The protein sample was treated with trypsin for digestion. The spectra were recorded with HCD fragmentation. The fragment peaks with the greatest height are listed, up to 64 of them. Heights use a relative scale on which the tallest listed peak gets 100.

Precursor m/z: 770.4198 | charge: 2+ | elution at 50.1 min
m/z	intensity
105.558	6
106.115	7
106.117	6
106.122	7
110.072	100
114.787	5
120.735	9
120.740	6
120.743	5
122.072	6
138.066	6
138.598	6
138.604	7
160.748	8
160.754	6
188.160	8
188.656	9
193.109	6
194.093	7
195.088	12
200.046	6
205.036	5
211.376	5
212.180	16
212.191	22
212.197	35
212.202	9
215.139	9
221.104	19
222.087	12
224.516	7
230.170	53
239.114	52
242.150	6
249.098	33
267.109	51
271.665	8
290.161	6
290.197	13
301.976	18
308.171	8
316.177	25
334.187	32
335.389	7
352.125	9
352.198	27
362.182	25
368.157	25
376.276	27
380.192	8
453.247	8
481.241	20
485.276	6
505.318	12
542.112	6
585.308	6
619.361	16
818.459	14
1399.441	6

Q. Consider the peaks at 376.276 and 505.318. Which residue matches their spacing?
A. Peak-to-peak difference 129.042; matches glutamate (E), residue mass 129.043.

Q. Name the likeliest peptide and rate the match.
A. ITHEIQAQNEK[TMT6plex]
How sure: firm

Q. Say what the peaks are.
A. 110.07 = immonium H; 230.17 = intact tag; 334.19 = b(3)-H2O+; 352.20 = b(3)+; 376.28 = y(1)+; 368.16 = int(THE); 362.18 = int(HEI-H2O); 481.24 = b(4)+; 619.36 = y(3)+; 818.46 = y(5)+; 505.32 = y(2)+; 215.14 = b(2)+; 380.19 = int(HEI); 453.25 = a(4)+

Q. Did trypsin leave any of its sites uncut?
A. Missed cleavages: none.

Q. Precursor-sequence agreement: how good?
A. Theoretical m/z 770.4201; mass error -0.3 ppm.

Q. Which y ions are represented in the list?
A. y1, y2, y3 and y5.

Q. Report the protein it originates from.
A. Tat-binding protein-1 (Rpt5, Q9XZC3), residues 55 to 65.